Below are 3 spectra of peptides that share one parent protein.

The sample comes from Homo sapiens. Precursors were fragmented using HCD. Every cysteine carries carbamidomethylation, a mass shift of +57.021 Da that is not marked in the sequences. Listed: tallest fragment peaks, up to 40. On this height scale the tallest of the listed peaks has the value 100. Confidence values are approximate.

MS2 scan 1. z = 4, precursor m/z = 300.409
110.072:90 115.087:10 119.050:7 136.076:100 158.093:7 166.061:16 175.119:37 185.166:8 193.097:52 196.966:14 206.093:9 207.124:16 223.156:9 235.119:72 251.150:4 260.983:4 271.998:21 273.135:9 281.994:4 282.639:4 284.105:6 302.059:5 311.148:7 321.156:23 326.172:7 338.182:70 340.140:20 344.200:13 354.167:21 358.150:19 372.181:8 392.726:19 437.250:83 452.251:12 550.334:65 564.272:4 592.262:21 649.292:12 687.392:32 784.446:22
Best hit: GGYHPHIVYR 99%
Fragment annotation:
110.072 90 H immonium
115.087 10 ?
119.050 7 ?
136.076 100 Y immonium
158.093 7 y1-NH3
166.061 16 ?
175.119 37 y1
185.166 8 ?
193.097 52 ?
196.966 14 ?
206.093 9 ?
207.124 16 internal-HP-CO
223.156 9 internal-HI-CO
235.119 72 internal-HP
251.150 4 internal-HI
260.983 4 ?
271.998 21 ?
273.135 9 ?
281.994 4 ?
282.639 4 ?
284.105 6 ?
302.059 5 ?
311.148 7 ?
321.156 23 y2-NH3
326.172 7 ?
338.182 70 y2
340.140 20 ?
344.200 13 y5^2+
354.167 21 ?
358.150 19 internal-GYH
372.181 8 internal-HPH
392.726 19 y6^2+
437.250 83 y3
452.251 12 ?
550.334 65 y4
564.272 4 ?
592.262 21 ?
649.292 12 ?
687.392 32 y5
784.446 22 y6

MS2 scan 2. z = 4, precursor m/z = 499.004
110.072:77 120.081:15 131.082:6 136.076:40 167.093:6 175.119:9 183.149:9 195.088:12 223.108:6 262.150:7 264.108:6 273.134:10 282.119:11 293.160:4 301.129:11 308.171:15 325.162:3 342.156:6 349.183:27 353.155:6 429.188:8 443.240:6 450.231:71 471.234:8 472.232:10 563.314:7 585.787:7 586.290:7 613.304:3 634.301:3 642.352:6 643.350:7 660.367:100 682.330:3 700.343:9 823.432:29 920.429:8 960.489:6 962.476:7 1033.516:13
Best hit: ASGHFLSYGLHYPITSSR 99%
Fragment annotation:
110.072 77 H immonium
120.081 15 F immonium
131.082 6 a2
136.076 40 Y immonium
167.093 6 internal-GH-CO
175.119 9 y1
183.149 9 ?
195.088 12 internal-GH
223.108 6 ?
262.150 7 y2
264.108 6 internal-SGH-H2O
273.134 10 internal-HY-CO
282.119 11 internal-SGH
293.160 4 ?
301.129 11 internal-HY
308.171 15 internal-GLH
325.162 3 a4
342.156 6 internal-GHF
349.183 27 y3
353.155 6 b4
429.188 8 internal-SGHF
443.240 6 ?
450.231 71 y4
471.234 8 internal-YGLH
472.232 10 y8-NH3^2+
563.314 7 y5
585.787 7 b11^2+
586.290 7 b11^2+ 13C
613.304 3 b6
634.301 3 ?
642.352 6 y6-H2O
643.350 7 ?
660.367 100 y6
682.330 3 b7-H2O
700.343 9 b7
823.432 29 y7
920.429 8 b9
960.489 6 y8
962.476 7 ?
1033.516 13 b10

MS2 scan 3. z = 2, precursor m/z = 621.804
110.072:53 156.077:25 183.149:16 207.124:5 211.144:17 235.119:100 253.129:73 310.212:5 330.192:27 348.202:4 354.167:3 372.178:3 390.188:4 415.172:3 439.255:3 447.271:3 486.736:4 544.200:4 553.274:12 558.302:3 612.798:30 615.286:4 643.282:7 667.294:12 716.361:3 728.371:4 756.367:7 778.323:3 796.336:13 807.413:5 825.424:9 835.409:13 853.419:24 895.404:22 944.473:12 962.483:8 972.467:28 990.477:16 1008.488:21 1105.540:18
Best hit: HPLVEGGYHPH 99%
Fragment annotation:
110.072 53 H immonium
156.077 25 y1
183.149 16 internal-PL-CO
207.124 5 a2
211.144 17 internal-PL
235.119 100 b2
253.129 73 y2
310.212 5 internal-PLV
330.192 27 b3-H2O
348.202 4 b3
354.167 3 ?
372.178 3 y3-H2O
390.188 4 y3
415.172 3 internal-GGYH
439.255 3 internal-PLVE
447.271 3 b4
486.736 4 b9-H2O^2+
544.200 4 ?
553.274 12 y10^2+
558.302 3 b5-H2O
612.798 30 prec-H2O^2+
615.286 4 ?
643.282 7 ?
667.294 12 y6
716.361 3 ?
728.371 4 ?
756.367 7 ?
778.323 3 y7-H2O
796.336 13 y7
807.413 5 ?
825.424 9 a8
835.409 13 b8-H2O
853.419 24 b8
895.404 22 y8
944.473 12 ?
962.483 8 a9
972.467 28 b9-H2O
990.477 16 b9
1008.488 21 y9
1105.540 18 y10

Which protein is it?
A disintegrin and metalloproteinase with thrombospondin motifs 12 (ADAMTS12, P58397).